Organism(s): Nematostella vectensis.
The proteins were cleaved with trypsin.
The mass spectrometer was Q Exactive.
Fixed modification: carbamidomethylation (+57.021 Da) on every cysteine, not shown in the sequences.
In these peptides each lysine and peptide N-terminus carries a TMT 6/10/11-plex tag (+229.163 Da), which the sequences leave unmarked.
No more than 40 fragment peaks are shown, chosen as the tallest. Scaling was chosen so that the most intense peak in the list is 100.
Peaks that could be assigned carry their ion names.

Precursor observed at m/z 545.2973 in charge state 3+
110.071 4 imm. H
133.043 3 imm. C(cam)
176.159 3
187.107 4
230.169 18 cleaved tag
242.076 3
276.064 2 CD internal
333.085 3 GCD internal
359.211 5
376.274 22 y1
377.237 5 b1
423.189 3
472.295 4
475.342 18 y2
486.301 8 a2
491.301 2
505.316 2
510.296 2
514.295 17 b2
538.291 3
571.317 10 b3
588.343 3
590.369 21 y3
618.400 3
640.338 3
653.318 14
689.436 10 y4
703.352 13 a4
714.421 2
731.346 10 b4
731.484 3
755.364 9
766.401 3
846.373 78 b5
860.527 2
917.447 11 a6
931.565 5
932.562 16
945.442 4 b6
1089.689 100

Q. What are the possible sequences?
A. FHGCDVVDVK (confidence 99%)

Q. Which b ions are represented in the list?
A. b1, b2, b3, b4, b5 and b6.